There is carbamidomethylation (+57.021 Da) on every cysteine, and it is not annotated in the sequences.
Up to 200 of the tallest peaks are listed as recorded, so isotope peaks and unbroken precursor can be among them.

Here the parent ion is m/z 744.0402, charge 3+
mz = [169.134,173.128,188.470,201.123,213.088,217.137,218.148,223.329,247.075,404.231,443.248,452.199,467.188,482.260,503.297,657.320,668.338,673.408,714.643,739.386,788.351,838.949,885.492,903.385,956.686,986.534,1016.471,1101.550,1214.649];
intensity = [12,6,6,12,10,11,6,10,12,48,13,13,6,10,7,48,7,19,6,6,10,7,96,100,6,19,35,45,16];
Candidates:
#1 AGKDDGIMDILDTPDVAVWAK, near certain
Mods: none; Mass error: +0.0 ppm; Matched intensity: 87%; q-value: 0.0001; Source protein: Uncharacterized protein (NVIE_024620, A0A060HNI9); Protein's organism: Nitrososphaera viennensis; Precursor neutral mass: 2229.099 Da; Order taken from the database: A1-I7, P14-D15, V16-A17, A20-K21
Labelled peaks: b9 at 903.385; y8 at 885.492; b7 at 657.320; y3 at 404.231; y10 at 1101.550; b10 at 1016.471; y9 at 986.534; y6 at 673.408; y11 at 1214.649; y8++ at 443.248; b9++ at 452.199; internal MD at 247.075; y2-NH3 at 201.123; b8 at 788.351; internal PDVAV at 482.260; internal PD at 213.088; internal PDVAVW at 668.338; y4 at 503.297; y2 at 218.148

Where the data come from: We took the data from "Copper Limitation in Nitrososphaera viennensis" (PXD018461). The sample was sourced from Nitrososphaera viennensis EN76. Recorded for this sample: strain: EN76; material: cells; treatment: copper limitation (TETA chelator); time: 13 days; extract: TRIzol protein extract. The protease here was trypsin. What were the spectra measured on? Q Exactive Plus. Charge deconvolution was applied to those fragments whose charge was readable.